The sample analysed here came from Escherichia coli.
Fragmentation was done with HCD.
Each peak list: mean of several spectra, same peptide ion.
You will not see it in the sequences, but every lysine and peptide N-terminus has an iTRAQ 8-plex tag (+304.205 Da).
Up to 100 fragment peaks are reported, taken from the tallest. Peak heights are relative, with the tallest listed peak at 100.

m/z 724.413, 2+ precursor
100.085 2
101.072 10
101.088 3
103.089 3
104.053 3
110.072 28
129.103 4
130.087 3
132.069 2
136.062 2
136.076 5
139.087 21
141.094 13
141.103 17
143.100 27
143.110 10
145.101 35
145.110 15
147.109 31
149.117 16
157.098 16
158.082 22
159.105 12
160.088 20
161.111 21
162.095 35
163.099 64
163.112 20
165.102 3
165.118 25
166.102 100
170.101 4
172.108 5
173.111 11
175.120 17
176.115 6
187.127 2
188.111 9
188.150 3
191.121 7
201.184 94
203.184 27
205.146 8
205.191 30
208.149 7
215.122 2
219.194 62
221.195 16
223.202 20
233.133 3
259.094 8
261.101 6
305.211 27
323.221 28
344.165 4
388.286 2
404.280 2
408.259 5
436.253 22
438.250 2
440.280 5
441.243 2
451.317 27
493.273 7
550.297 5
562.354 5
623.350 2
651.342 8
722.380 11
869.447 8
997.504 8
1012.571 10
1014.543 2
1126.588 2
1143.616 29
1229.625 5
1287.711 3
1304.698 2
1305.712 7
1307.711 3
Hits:
  MGGTAFQK - 90%
Modifications: only the fixed ones; Bonds covered: 7 of 7; Source protein: Inducible lysine decarboxylase (cadA, P0A9H3); Residues: 153-160
What each peak is: 101.072: immonium Q | 104.053: immonium M | 305.211: cleaved tag | 408.259: a1 | 436.253: b1 | 451.317: y1 | 493.273: b2 | 550.297: b3 | 562.354: y2-NH3 | 623.350: a4 | 651.342: b4 | 722.380: b5 | 869.447: b6 | 997.504: b7 | 1012.571: y7